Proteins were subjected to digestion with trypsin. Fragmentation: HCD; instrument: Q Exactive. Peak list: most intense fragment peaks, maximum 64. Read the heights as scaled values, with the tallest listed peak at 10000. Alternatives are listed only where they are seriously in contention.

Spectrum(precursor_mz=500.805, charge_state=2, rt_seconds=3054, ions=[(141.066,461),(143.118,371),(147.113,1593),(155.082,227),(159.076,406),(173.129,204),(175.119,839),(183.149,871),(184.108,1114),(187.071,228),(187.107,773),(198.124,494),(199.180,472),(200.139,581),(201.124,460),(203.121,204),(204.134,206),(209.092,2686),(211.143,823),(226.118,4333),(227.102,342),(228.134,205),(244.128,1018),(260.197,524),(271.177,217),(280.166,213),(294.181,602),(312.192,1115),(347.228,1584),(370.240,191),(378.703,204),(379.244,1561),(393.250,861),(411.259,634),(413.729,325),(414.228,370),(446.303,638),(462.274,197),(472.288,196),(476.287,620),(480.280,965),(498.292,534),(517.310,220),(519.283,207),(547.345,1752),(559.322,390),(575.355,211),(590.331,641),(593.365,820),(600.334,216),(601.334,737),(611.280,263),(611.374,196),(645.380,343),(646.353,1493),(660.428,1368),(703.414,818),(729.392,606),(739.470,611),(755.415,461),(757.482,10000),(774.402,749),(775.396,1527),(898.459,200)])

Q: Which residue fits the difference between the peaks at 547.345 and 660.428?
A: Gap 113.083: leucine or isoleucine (L/I), residue mass 113.084.

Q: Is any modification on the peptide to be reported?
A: Nope.

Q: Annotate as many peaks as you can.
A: y1 = 147.11, y2 = 260.20, y3 = 347.23, y5 = 547.35, y6 = 660.43, y7 = 757.48, y7++ = 379.24, b2 = 244.13, y7-H2O = 739.47, y7-H2O++ = 370.24, b2-H2O = 226.12, b2-NH3 = 227.10, TV-CO internal = 173.13, PL-CO internal = 183.15, VS internal = 187.11, TV internal = 201.12, PL internal = 211.14, PLT-H2O internal = 294.18, PLT internal = 312.19, PLTV internal = 411.26, PLTVS internal = 498.29, PLTVSL internal = 611.37

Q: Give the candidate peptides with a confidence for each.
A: DKPLTVSLK (99%)

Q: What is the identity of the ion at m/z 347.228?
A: That peak, m/z 347.228, is y3: the last 3 residues (SLK), charge 1+.

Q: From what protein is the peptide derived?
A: G kinase-anchoring protein 1 (Gkap1, Q5XIG5), residues 174 to 182; it is shared, with other genes numbering 1.

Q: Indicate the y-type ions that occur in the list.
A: y1, y2, y3, y5, y6 and y7.

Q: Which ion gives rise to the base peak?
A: For m/z 757.482, the assignment is y7: the last 7 residues (PLTVSLK), charge 1+.